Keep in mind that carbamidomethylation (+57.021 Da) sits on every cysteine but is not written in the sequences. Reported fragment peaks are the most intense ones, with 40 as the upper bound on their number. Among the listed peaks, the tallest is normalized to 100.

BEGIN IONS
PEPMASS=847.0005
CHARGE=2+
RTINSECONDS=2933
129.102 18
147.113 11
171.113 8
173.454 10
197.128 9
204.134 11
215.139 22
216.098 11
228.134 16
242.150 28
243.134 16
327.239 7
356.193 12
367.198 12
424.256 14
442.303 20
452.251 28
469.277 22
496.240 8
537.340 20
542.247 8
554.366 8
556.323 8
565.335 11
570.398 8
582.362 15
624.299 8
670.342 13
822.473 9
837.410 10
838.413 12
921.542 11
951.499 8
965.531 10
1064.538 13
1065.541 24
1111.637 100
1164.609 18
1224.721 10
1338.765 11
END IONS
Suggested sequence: IGALNLPSEVEKPVVK
Conf.: 99%
Molecular formula: C77H133N19O23
Calculated mass: 1691.9822 Da
Precursor mass error: +2.5 ppm
Cleavages seen: 8 of 15
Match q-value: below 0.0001
Protein: Lipooligosaccharide nodulation factor exporter, NolG-like (SMUL_1712, A0AA86ANR0)
Protein positions: 110-125
Precursor neutral mass: 1691.986 Da
Explained peaks:
147.113,y1
442.303,y4
570.398,y5
1111.637,y10
556.323,y10 2+
1224.721,y11
1338.765,y12
171.113,b2
242.150,b3
469.277,b5
582.362,b6
129.102,y1-H2O
327.239,y3-H2O
452.251,b5-NH3
565.335,b6-NH3
554.366,a6
197.128,PV internal
228.134,LN internal
356.193,GALN internal
542.247,PSEVE internal
670.342,PSEVEK internal
Probably mixed in: ELASQVNLNVQEYGK (2+, m/z 846.43): y2 204.134, b2 243.134, y3 367.198, y4 496.240, y5 624.299, y7 837.410, y9 1064.538

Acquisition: Organisms in this study: Sulfurospirillum multivorans and Sulfurospirillum cavolei NBRC 109482. Protein cleavage by trypsin. The spectra come from Orbitrap Fusion, and fragmentation was by HCD.